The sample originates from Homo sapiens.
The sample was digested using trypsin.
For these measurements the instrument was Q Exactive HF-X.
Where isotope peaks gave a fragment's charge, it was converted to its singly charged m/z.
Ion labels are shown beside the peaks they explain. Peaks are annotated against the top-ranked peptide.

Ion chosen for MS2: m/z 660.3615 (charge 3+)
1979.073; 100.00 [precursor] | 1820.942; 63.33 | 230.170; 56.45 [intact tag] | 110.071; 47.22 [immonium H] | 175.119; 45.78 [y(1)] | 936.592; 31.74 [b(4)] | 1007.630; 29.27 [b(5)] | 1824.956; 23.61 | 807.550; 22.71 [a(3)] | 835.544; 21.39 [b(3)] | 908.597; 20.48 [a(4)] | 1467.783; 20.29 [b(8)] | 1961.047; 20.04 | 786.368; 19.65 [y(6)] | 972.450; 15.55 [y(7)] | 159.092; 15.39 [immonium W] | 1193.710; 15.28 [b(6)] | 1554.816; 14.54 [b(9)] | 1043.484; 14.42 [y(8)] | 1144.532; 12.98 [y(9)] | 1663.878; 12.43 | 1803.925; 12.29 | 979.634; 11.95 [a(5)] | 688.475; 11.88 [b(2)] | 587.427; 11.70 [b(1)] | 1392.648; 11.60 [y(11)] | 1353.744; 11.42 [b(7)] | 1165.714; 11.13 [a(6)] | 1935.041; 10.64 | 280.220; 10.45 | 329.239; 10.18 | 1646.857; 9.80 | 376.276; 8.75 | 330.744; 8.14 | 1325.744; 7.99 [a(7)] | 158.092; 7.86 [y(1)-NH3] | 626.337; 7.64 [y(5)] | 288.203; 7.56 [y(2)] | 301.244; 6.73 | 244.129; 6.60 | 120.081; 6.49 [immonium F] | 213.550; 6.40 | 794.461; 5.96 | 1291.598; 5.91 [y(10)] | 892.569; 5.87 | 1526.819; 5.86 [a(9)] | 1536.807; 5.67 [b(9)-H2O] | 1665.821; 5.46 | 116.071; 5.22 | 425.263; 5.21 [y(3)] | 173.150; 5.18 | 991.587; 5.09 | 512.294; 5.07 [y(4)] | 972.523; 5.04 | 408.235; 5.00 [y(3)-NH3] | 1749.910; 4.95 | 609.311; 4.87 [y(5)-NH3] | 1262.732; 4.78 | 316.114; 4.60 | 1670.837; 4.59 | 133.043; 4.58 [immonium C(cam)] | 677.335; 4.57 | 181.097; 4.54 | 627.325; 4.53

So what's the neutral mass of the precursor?
Result 1978.063 Da; calc: (m/z − 1.00728) × 3.

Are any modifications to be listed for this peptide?
Yes. Mods: a TMT 6/10/11-plex tag on the N-terminus, a TMT 6/10/11-plex tag on K1 and carbamidomethylation on C7.

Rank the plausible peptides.
[+229.1629]-K[+229.1629]TFTAWC[+57.0215]NSHLR
Match confidence: confident, 99%